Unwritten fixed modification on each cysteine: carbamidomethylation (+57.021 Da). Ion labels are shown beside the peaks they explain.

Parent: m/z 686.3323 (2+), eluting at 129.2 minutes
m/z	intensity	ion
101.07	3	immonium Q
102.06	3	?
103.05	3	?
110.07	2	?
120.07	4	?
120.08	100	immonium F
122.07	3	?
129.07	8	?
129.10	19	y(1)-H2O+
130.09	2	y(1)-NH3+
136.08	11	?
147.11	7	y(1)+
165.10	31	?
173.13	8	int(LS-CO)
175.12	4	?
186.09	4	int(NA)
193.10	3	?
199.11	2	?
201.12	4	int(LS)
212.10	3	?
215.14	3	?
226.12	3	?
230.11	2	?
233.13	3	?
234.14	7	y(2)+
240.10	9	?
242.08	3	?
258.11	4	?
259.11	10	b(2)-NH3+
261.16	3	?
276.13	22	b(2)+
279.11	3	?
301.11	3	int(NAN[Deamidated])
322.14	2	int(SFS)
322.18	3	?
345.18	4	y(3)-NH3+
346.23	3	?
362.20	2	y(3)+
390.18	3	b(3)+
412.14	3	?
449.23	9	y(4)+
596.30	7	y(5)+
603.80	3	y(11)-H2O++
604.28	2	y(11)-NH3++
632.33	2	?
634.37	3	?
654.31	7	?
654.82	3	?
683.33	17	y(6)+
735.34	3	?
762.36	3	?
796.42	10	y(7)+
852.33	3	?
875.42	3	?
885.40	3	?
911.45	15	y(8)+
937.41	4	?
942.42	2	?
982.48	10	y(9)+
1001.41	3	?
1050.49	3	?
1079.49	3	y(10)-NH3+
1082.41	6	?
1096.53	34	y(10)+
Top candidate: FQNAN[Deamidated]LSFSQSK - 0.99
Mods: deamidation on N5
Elemental formula: C60H90N16O21
Precursor error: +2.5 ppm
Intensity explained: 65%
Cleavages seen: 10 of 11
Protein: Probable ATP-dependent RNA helicase DDX60-like (DDX60L, Q5H9U9)
Protein's organism: Homo sapiens

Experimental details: The sample derives from Homo sapiens. Conditions of this sample: fraction: 05. For digestion, trypsin was used. Ions fragmented via HCD.